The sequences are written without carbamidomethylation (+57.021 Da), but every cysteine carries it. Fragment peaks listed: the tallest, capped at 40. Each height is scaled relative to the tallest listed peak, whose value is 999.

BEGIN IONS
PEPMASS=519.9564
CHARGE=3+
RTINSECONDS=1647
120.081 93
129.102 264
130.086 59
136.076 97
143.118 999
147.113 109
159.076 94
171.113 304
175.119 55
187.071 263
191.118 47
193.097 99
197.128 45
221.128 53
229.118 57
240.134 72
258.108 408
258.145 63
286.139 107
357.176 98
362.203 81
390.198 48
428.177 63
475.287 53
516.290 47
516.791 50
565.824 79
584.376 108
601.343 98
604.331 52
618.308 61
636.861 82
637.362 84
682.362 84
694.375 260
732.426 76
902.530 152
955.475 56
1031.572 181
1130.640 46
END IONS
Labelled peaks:
  147.113 y1 +K
  362.203 y3 +SQ
  475.287 y4 +I
  604.331 y5 +E
  732.426 y6 +K
  902.530 y8 +GI
  1031.572 y9 +E
  516.290 y9^2+
  1130.640 y10 +V
  565.824 y10^2+
  601.343 y11^2+ +A
  636.861 y12^2+ +A
  694.375 y13^2+ +D
  171.113 b2 +AV
  286.139 b3 +D
  357.176 b4 +A
  129.102 y1-H2O
  130.086 y1-NH3
  143.118 a2
  258.145 a3
  159.076 internal-DA-CO
  187.071 internal-DA
  229.118 internal-VE
  258.108 internal-DAA
  516.791 y9^2+ iso1
  637.362 y12^2+ iso1
Leading candidate: AVDAAVEGIKEISQK (99%)
Mods: none | Error: +4.1 ppm | Explained intensity: 81% | Cleavages seen: 11 of 14 | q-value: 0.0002 | From protein: Chaperonin GroEL (groEL, P48212) | Precursor neutral mass: 1556.847 Da

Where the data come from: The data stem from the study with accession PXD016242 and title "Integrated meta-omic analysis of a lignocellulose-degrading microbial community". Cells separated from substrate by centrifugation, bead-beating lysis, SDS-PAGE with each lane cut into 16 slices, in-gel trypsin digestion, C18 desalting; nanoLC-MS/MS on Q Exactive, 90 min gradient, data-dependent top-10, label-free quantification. The digestion used trypsin. Instrument used: Q Exactive. Fragmentation used: HCD.